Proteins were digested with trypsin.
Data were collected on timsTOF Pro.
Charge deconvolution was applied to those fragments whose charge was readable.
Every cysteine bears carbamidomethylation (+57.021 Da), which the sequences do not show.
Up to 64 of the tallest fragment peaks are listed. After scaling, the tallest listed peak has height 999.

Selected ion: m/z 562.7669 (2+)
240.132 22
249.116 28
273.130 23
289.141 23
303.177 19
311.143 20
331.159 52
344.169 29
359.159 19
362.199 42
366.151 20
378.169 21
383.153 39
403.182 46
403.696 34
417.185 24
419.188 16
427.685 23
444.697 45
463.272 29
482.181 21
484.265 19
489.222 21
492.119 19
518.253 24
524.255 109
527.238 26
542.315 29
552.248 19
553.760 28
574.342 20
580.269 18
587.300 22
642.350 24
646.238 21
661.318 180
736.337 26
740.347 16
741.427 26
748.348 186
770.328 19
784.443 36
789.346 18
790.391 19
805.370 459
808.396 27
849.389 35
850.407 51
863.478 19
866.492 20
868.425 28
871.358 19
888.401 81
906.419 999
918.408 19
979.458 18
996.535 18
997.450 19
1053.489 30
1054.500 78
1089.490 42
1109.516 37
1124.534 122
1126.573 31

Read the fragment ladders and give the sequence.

The precursor, m/z 562.7669 with charge state 2+, has neutral mass 1123.519 Da.

y ladder, read from the C-terminal end, beginning with water plus a proton (19.018):
y 524.255: +505.237 = a stretch that the mass alone does not identify
y 661.318: +137.063 = H
y 748.348: +87.030 = S
y 805.370: +57.022 = G
y 906.419: +101.049 = T
y 1053.489: +147.070 = F
From the last y ion to the intact peptide (MH+): 71.04 = A

From these steps alone: AFTGSH(505.237 Da).

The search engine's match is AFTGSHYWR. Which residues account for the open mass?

- YWR: calculated 505.244, observed 505.237
Peptide mass: 1123.520 Da (calculated).

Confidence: 99%
Fragment ions: 331.159 y4++, 344.169 y2-NH3, 524.255 y3, 553.760 prec-H2O++, 661.318 y4, 748.348 y5, 805.370 y6, 888.401 y7-H2O, 906.419 y7, 1053.489 y8